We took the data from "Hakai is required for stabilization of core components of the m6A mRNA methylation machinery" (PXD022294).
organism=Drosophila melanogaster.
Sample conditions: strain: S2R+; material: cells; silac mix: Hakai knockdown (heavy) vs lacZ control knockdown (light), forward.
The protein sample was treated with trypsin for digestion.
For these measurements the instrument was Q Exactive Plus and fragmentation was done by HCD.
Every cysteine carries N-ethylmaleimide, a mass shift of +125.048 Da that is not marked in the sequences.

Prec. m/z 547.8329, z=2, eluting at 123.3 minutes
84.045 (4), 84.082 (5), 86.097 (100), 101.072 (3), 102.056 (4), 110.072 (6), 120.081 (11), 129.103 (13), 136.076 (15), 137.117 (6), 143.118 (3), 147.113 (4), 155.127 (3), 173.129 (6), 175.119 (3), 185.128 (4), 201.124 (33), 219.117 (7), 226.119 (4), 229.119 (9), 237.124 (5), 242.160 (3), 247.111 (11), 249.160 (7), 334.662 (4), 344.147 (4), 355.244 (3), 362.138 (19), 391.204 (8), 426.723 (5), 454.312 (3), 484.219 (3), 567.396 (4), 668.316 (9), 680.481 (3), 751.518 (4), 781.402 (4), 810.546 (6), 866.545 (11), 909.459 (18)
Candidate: DLDALIVISK[+8.0142] (0.99)
PTMs: a heavy SILAC label on K10; Chemical formula: C43[13C]6H87N9[15N]2O16; Theoretical neutral mass: 1093.6474 Da; Mass error: +3.5 ppm; Matched intensity: 51%; Bonds covered: 8 of 9; Neutral mass: 1093.651 Da; Residues the ladder does not order: D1-L2
Peak annotations:
* 86.097 = L/I immonium
* 137.117 = y1-18
* 155.127 = y1
* 185.128 = int(AL)
* 201.124 = a2
* 229.119 = b2
* 242.160 = y2
* 344.147 = b3
* 355.244 = y3
* 454.312 = y4
* 567.396 = y5
* 680.481 = y6
* 751.518 = y7
* 866.545 = y8